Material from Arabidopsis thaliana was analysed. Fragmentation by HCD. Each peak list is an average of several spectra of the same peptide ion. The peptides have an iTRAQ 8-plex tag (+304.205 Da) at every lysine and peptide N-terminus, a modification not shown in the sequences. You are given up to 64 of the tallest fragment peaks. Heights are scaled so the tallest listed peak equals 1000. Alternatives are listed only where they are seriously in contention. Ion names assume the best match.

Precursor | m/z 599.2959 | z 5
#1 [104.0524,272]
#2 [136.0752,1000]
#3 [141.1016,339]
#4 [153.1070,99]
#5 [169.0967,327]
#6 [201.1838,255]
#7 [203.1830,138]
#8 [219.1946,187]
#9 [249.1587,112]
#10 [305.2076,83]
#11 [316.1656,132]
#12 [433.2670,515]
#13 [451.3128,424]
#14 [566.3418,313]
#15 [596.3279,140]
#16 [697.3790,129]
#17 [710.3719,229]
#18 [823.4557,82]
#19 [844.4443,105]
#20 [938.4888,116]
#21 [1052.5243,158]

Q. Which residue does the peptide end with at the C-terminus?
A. Lysine [K].

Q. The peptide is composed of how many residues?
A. The peptide has 20 residues.

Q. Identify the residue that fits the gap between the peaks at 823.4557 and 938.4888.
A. Gap of 115.0331 observed, consistent with residue mass 115.0269 for aspartate (D).

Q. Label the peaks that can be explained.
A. M immonium at 104.0524; Y immonium at 136.0752; int(AP-CO) at 141.1016; int(AP) at 169.0967; intact tag at 305.2076; int(PAF) at 316.1656; b(1) at 433.2670; y(1) at 451.3128; y(2) at 566.3418; b(2) at 596.3279; y(3) at 697.3790; b(3) at 710.3719; b(4) at 823.4557; y(4) at 844.4443; b(5) at 938.4888; b(6) at 1052.5243

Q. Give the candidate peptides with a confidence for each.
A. QYNLDNMMDGFYIAPAFMDK
Probability: 0.99
Runners-up: none close